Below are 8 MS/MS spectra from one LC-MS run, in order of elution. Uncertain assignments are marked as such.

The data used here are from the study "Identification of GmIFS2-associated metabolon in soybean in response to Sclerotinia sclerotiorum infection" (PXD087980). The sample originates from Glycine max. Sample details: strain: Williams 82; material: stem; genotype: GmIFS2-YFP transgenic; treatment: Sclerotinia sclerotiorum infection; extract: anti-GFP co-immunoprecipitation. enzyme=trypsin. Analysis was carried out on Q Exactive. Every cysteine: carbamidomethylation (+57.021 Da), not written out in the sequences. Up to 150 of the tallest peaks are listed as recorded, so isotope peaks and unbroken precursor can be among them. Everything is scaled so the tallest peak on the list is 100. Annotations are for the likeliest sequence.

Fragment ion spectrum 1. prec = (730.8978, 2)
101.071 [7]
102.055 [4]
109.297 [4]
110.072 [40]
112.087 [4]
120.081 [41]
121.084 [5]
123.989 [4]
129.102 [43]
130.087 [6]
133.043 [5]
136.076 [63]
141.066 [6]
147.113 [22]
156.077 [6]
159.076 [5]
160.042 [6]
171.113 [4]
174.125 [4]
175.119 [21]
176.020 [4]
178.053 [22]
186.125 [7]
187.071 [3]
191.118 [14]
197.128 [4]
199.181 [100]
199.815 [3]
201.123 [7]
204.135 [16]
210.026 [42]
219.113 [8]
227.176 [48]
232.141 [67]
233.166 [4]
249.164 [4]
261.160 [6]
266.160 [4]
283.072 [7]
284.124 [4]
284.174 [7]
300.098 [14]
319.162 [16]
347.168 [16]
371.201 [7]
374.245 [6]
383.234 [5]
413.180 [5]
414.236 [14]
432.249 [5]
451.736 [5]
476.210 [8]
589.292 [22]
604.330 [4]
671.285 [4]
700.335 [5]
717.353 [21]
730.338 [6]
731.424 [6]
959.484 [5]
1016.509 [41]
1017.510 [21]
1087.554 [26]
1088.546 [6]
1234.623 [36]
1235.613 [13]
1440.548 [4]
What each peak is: no assignments
Possible identities: no confident match

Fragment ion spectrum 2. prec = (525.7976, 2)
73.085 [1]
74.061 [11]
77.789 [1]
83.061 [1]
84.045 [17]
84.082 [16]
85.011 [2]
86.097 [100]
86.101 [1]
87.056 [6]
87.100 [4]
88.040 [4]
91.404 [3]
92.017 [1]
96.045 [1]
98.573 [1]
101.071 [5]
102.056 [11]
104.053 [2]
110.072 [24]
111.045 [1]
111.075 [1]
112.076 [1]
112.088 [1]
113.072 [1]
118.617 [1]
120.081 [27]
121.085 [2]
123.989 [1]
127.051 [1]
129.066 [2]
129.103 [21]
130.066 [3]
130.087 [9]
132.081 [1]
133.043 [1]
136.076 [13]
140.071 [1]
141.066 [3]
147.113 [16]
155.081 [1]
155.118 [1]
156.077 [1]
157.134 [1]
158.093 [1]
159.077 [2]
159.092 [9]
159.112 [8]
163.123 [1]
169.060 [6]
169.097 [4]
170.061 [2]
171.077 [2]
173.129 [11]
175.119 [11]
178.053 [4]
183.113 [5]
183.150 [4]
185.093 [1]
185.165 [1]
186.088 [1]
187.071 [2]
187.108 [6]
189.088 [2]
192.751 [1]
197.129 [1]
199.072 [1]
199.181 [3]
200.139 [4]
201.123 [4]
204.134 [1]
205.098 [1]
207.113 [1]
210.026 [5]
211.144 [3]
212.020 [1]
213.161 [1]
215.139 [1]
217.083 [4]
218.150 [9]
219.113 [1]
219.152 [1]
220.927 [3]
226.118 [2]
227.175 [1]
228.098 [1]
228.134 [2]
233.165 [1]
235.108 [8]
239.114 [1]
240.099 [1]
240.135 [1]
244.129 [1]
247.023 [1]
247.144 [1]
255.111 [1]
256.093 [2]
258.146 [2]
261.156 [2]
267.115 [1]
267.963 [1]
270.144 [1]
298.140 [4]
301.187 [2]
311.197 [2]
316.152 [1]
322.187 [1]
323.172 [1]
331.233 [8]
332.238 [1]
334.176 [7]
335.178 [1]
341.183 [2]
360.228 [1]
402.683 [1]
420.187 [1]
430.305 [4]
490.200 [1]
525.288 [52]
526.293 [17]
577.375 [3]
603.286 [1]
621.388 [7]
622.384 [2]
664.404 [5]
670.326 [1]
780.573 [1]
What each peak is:
ion	m/z
imm. L/I	86.10
imm. F	120.08
y1-H2O	129.10
imm. E-H2O	84.05
imm. K-NH3	84.08
y1	147.11
a1	102.06
y2	218.15
y1-NH3	130.09
int SF	235.11
y3	331.23
int SFV	334.18
b2-H2O	169.06
y6	664.40
y2-NH3	201.12
y4	430.31
y2-H2O	200.14
imm. L/I+i	87.10
y5	577.38
b3-H2O	256.09
imm. F+i	121.09
a2	159.08
int GSL	258.15
b2	187.07
y2+i	219.15
int VL-CO	185.17
int SF-CO	207.11
int VL	213.16
int FV	247.14
int GSL-H2O	240.14
int FVL	360.23
y3+i	332.24
int SFV+i	335.18
b6-H2O	603.29
Possible identities:
1. EGSLSFVLAK, 0.95

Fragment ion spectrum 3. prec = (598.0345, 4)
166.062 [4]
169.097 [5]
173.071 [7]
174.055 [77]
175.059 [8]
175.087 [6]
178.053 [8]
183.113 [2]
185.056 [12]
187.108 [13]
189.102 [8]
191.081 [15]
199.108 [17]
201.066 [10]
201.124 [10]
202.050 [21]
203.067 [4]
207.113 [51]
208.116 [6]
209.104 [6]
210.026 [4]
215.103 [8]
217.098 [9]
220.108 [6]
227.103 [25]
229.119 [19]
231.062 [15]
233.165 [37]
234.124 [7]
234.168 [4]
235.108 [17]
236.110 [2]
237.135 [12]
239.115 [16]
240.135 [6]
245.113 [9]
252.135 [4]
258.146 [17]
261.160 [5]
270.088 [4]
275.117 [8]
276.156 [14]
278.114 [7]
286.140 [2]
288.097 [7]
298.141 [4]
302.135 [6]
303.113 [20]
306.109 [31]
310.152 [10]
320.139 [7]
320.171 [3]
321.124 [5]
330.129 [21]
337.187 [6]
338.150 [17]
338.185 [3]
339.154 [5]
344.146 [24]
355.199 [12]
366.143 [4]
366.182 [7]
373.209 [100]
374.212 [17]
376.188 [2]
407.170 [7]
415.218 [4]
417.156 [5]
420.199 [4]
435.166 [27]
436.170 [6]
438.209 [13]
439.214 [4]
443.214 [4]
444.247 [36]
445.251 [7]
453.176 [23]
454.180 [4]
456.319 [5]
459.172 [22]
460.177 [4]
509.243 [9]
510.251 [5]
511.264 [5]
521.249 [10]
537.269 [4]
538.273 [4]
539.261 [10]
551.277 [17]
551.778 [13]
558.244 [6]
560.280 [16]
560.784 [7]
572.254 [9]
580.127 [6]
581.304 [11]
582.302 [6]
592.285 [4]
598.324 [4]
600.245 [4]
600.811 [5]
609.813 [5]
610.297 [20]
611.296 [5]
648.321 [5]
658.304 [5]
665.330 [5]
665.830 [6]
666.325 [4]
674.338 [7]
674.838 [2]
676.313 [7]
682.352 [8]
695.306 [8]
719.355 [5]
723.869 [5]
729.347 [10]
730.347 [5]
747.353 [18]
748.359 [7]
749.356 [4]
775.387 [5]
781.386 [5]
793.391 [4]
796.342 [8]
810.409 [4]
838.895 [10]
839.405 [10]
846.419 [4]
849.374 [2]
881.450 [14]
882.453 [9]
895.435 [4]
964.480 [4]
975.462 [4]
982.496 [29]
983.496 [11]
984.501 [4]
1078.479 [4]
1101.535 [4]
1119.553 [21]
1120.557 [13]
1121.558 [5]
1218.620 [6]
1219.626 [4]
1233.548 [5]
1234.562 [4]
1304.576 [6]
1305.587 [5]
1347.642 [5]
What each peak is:
ion	m/z
y3	373.21
a2	233.17
y4	444.25
y2-H2O	258.15
y3+i	374.21
y2	276.16
y3^2	187.11
y3-H2O	355.20
y4+i	445.25
b2	261.16
y12-NH3^2	658.30
a2+i	234.17
y8	846.42
y9	975.46
Possible identities:
1. FLFM(ox)ANGIM(ox)RNSELSSDAPEK, 0.60

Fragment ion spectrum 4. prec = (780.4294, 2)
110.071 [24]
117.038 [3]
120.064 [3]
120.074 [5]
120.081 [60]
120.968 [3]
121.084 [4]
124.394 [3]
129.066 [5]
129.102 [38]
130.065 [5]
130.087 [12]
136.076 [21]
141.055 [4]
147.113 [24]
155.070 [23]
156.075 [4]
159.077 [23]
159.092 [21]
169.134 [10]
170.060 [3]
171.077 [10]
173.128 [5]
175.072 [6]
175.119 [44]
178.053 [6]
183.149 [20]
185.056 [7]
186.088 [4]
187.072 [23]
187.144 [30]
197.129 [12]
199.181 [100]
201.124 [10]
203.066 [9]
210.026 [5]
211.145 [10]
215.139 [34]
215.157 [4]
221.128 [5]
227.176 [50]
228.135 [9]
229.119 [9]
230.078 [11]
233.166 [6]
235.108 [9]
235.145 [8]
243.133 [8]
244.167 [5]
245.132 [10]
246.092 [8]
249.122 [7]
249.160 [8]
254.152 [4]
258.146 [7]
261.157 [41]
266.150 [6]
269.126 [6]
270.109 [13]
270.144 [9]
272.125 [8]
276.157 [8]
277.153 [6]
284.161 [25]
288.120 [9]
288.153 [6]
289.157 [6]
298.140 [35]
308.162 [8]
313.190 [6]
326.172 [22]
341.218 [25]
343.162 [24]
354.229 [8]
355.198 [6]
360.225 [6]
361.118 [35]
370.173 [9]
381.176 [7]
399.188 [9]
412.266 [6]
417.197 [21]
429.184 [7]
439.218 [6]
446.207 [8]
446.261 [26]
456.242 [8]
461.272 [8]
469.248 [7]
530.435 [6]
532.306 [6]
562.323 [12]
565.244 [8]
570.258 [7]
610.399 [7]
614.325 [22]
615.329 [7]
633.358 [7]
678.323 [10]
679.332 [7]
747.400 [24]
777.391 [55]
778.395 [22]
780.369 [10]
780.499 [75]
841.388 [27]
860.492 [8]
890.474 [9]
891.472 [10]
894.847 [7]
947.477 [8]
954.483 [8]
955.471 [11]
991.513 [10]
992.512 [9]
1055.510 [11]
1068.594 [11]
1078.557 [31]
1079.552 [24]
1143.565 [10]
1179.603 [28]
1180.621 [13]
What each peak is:
ion	m/z
a2	199.18
b2	227.18
y2	261.16
y1-H2O	129.10
y1	147.11
y7	747.40
y1-NH3	130.09
y5	562.32
y4	461.27
y8	860.49
y6	633.36
b5-NH3	570.26
y3	360.23
Possible identities:
1. LIMNDLLNATTVNK, 0.99

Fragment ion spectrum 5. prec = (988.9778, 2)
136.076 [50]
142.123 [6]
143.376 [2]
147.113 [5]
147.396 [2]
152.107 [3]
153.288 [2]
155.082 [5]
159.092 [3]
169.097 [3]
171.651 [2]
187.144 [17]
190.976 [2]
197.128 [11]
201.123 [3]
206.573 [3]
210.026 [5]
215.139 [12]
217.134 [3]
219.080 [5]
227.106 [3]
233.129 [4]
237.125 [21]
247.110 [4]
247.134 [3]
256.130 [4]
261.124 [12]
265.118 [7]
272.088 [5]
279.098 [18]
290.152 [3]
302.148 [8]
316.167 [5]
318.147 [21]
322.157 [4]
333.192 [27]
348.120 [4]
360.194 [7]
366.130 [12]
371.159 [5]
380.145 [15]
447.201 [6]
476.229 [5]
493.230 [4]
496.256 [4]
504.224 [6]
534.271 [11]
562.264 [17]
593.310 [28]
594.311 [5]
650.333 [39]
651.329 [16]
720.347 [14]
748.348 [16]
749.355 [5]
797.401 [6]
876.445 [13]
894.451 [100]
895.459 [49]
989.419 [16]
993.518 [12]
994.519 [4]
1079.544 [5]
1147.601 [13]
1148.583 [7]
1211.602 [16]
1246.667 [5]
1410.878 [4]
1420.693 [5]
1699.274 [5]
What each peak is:
ion	m/z
y7	894.45
imm. Y	136.08
y7+i	895.46
y5	650.33
y4	593.31
y2	333.19
int TY-CO	237.13
int VAM(ox)	318.15
int YD	279.10
a2	187.14
y9-NH3^2	562.26
b7-H2O	748.35
y10	1211.60
int TYD	380.15
y10-CH4SO	1147.60
int PY	261.12
y8	993.52
b2	215.14
int YDS	366.13
b2-H2O	197.13
int PFG	302.15
int TY	265.12
b3-H2O	360.19
y6	797.40
int GPYW	504.22
int PYW	447.20
int GP	155.08
y2-NH3	316.17
y4+i	594.31
int AM(ox)	219.08
b7-H2O+i	749.36
y1	147.11
y11-CH4SO	1246.67
y8+i	994.52
int PY-CO	233.13
y3	496.26
int M(ox)V	247.11
b4	493.23
int YDS-H2O	348.12
imm. W	159.09
Possible identities:
1. LTYDSSVAM(ox)VPFGPYWK, 0.99

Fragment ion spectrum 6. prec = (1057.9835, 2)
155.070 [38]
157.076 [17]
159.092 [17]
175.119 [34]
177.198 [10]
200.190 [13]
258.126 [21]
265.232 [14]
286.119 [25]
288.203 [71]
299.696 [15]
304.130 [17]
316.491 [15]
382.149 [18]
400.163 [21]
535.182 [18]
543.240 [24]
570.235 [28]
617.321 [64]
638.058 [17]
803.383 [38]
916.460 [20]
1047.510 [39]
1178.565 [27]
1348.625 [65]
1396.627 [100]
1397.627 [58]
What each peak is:
ion	m/z
y12	1396.63
y2	288.20
y5	617.32
y12+i	1397.63
y9	1047.51
y7	803.38
y1	175.12
y10	1178.57
b2-H2O	286.12
b3-H2O	400.16
y8	916.46
imm. W	159.09
b2	304.13
Possible identities:
1. W(ox)TNSTISMMMLGEAEEIR, 0.98

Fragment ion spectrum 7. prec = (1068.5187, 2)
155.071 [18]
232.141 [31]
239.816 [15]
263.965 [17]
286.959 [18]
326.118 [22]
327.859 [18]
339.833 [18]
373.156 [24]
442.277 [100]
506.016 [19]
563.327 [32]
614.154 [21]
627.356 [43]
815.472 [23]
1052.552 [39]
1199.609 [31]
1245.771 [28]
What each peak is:
ion	m/z
y4	442.28
y6	627.36
y11-CH4SO	1052.55
b6	563.33
y12-CH4SO	1199.61
y2	232.14
int GPAM(ox)	373.16
Possible identities:
1. (pyro)-QLIGPAM(ox)YFGLM(ox)GDGQPIGR, 0.60

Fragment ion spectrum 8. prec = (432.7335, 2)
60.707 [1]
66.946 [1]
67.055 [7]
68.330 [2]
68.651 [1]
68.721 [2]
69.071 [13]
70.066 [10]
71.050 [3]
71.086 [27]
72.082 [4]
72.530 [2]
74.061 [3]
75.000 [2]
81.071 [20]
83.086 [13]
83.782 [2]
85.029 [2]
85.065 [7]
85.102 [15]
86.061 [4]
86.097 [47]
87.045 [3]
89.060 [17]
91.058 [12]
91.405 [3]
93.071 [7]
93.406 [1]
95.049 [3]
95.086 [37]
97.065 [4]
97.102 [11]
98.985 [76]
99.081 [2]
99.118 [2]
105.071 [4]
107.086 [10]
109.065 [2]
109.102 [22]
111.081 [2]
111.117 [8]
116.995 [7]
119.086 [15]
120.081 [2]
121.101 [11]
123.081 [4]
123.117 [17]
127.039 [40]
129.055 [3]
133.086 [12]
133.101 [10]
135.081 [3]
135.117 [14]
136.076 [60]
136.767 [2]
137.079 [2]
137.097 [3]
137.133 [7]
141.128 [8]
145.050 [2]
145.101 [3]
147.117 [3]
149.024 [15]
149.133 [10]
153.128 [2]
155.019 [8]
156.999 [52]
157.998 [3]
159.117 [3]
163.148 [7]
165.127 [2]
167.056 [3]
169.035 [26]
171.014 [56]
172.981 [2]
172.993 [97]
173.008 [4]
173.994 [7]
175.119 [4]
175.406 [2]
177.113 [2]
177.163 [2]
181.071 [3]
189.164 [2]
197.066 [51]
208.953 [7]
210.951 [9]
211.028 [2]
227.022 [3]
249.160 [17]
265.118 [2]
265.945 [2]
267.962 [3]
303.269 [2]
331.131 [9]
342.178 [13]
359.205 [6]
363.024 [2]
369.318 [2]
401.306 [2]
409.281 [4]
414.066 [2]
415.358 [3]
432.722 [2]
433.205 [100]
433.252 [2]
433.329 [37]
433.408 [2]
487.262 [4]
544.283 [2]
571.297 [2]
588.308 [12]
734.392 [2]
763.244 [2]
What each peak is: no assignments
Possible identities: unidentified